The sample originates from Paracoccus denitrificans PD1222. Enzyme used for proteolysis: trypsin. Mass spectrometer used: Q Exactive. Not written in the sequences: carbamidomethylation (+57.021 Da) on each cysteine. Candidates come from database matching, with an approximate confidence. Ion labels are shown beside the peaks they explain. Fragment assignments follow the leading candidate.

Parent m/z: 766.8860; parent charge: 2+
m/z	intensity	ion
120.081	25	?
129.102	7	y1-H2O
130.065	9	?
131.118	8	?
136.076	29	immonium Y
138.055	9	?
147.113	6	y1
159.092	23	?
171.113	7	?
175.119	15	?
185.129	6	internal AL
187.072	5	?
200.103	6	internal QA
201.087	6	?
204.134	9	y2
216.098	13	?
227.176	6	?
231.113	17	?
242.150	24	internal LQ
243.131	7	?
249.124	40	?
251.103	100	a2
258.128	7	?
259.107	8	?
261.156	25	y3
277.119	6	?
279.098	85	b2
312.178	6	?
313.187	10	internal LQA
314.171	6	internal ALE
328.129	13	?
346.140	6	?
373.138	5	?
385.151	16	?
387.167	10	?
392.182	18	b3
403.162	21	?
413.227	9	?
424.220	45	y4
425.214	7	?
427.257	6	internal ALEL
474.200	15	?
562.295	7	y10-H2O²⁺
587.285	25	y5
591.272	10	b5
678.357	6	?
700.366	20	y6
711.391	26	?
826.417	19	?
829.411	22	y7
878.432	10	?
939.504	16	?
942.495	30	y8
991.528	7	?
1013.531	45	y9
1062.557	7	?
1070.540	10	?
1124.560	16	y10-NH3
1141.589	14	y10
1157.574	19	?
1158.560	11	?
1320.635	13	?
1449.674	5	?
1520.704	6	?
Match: DYLQALELYYGGK (0.99)
Chemical formula: C72H105N15O22
Calculated monoisotopic mass: 1531.7559 Da
Bond coverage: 11 of 12
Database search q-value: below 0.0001
From protein: ParB-like partition protein (Pden_5036, A1BC52)
Residues: 162-174
Species: Paracoccus denitrificans
Further peaks fit a co-eluting peptide: EFSGAVWAEYSMLDGQLTHR/3 at m/z 766.36, with 175.119: y1, 277.119: b2, 312.178: y2, 413.227: y3, 711.391: y6, 826.417: y7, 939.504: y8, 1070.540: y9, 1157.574: y10, 1320.635: y11, 1449.674: y12